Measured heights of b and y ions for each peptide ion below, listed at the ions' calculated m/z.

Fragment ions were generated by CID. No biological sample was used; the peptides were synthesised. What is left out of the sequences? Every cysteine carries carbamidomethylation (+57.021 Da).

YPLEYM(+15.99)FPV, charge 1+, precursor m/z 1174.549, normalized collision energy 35
362.207 = 2 (y3)
503.250 = 14 (b4)
509.243 = 2 (y4)
666.313 = 11 (b5)
672.306 = 4 (y5)
813.349 = 26 (b6)
914.433 = 2 (y7)
960.417 = 100 (b7)
1011.486 = 3 (y8)
1057.470 = 5 (b8)

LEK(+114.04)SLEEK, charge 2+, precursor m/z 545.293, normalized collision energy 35
243.134 = 22 (b2)
276.155 = 24 (y2)
405.198 = 11 (y3)
407.719 = 5 (b6^2)
424.230 = 41 (y6^2)
472.240 = 3 (b7^2)
485.272 = 48 (b3)
488.751 = 92 (y7^2)
518.282 = 17 (y4)
572.304 = 15 (b4)
605.314 = 69 (y5)
685.388 = 9 (b5)
814.430 = 71 (b6)
847.452 = 100 (y6)
943.473 = 14 (b7)
976.495 = 8 (y7)

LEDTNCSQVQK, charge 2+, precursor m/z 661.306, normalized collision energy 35
243.134 = 23 (b2)
275.171 = 18 (y2)
358.161 = 16 (b3)
374.240 = 28 (y3)
375.184 = 6 (y6^2)
432.206 = 2 (y7^2)
459.209 = 15 (b4)
502.298 = 19 (y4)
540.243 = 22 (y9^2)
573.251 = 18 (b5)
589.330 = 53 (y5)
604.764 = 5 (y10^2)
733.282 = 15 (b6)
749.361 = 45 (y6)
820.314 = 4 (b7)
863.404 = 45 (y7)
948.373 = 20 (b8)
964.452 = 30 (y8)
1047.441 = 34 (b9)
1079.479 = 100 (y9)
1175.500 = 30 (b10)
1208.521 = 2 (y10)

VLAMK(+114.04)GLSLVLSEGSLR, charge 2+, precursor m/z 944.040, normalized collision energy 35
284.197 = 3 (b3)
288.203 = 1 (y2)
375.235 = 3 (y3)
415.237 = 4 (b4)
430.745 = 1 (y8^2)
432.257 = 18 (y4)
487.287 = 1 (y9^2)
514.302 = 1 (b9^2)
530.803 = 2 (y10^2)
561.299 = 12 (y5)
563.836 = 1 (b10^2)
587.346 = 3 (y11^2)
615.856 = 3 (y12^2)
620.378 = 1 (b11^2)
648.331 = 65 (y6)
657.375 = 29 (b5)
663.894 = 1 (b12^2)
714.397 = 6 (b6)
728.416 = 4 (b13^2)
736.925 = 19 (y13^2)
761.415 = 70 (y7)
800.442 = 4 (b15^2)
802.445 = 37 (y14^2)
827.481 = 30 (b7)
837.964 = 44 (y15^2)
856.984 = 3 (b16^2)
860.484 = 48 (y8)
894.506 = 8 (y16^2)
914.513 = 17 (b8)
973.568 = 31 (y9)
1027.597 = 25 (b9)
1060.600 = 63 (y10)
1126.665 = 32 (b10)
1173.684 = 15 (y11)
1230.705 = 100 (y12)
1239.749 = 31 (b11)
1326.781 = 9 (b12)
1455.824 = 8 (b13)
1472.843 = 13 (y13)
1512.845 = 2 (b14)
1599.877 = 2 (b15)
1603.884 = 2 (y14)
1674.921 = 2 (y15)
1712.962 = 3 (b16)

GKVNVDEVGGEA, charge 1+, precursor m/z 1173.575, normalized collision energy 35
432.209 = 1 (y5)
498.303 = 13 (b5)
613.330 = 20 (b6)
676.278 = 1 (y7)
742.373 = 22 (b7)
775.347 = 2 (y8)
841.441 = 63 (b8)
889.390 = 2 (y9)
898.463 = 16 (b9)
955.484 = 17 (b10)
988.458 = 3 (y10)
1084.527 = 100 (b11)

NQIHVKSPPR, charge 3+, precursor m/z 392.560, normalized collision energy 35
175.119 = 1 (y1)
185.116 = 3 (y3^2)
228.632 = 5 (y4^2)
243.109 = 16 (b2)
272.172 = 4 (y2)
292.679 = 7 (y5^2)
342.214 = 9 (y6^2)
356.193 = 5 (b3)
360.711 = 12 (b6^2)
369.224 = 24 (y3)
404.227 = 3 (b7^2)
410.743 = 19 (y7^2)
452.754 = 2 (b8^2)
456.257 = 29 (y4)
467.285 = 100 (y8^2)
493.252 = 4 (b4)
531.314 = 18 (y9^2)
584.352 = 2 (y5)
592.320 = 3 (b5)
683.420 = 2 (y6)

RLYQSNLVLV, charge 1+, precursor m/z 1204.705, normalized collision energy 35
433.256 = 5 (b3)
443.323 = 1 (y4)
561.314 = 8 (b4)
648.346 = 23 (b5)
762.389 = 40 (b6)
875.473 = 27 (b7)
974.542 = 46 (b8)
1048.604 = 2 (y9)
1087.626 = 100 (b9)

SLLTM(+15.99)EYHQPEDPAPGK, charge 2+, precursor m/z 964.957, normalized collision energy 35
301.187 = 27 (y3)
372.224 = 2 (y4)
469.277 = 74 (y5)
584.304 = 7 (y6)
608.787 = 1 (b10^2)
673.308 = 3 (b11^2)
713.346 = 1 (y7)
757.833 = 1 (y13^2)
808.357 = 6 (y14^2)
810.399 = 44 (y8)
814.867 = 2 (b14^2)
854.396 = 2 (b7)
864.898 = 7 (y15^2)
921.441 = 14 (y16^2)
938.458 = 6 (y9)
991.455 = 14 (b8)
1075.517 = 10 (y10)
1119.514 = 44 (b9)
1238.580 = 8 (y11)
1345.609 = 10 (b11)
1367.623 = 5 (y12)
1460.636 = 100 (b12)
1628.726 = 27 (b14)

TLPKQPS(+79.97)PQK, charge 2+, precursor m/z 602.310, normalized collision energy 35
215.139 = 4 (b2)
372.224 = 7 (y3)
446.718 = 79 (y7^2)
495.244 = 100 (y8^2)
539.223 = 4 (y4)
551.786 = 2 (y9^2)
568.345 = 9 (b5)
636.275 = 14 (y5)
764.334 = 2 (y6)
892.429 = 4 (y7)
989.482 = 19 (y8)
1057.508 = 1 (b9)

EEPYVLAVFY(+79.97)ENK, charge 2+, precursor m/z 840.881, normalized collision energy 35
261.156 = 1 (y2)
356.145 = 3 (b3)
390.198 = 5 (y3)
440.186 = 1 (y6^2)
519.209 = 2 (b4)
532.247 = 3 (y8^2)
581.781 = 1 (y9^2)
618.277 = 11 (b5)
633.228 = 29 (y4)
663.312 = 11 (y10^2)
711.839 = 100 (y11^2)
731.361 = 17 (b6)
776.360 = 14 (y12^2)
780.296 = 64 (y5)
802.398 = 33 (b7)
879.365 = 38 (y6)
901.467 = 34 (b8)
950.402 = 52 (y7)
1048.535 = 11 (b9)
1063.486 = 48 (y8)
1162.554 = 20 (y9)
1291.565 = 9 (b10)
1325.618 = 3 (y10)
1420.607 = 2 (b11)
1422.671 = 12 (y11)
1534.650 = 6 (b12)
1551.713 = 1 (y12)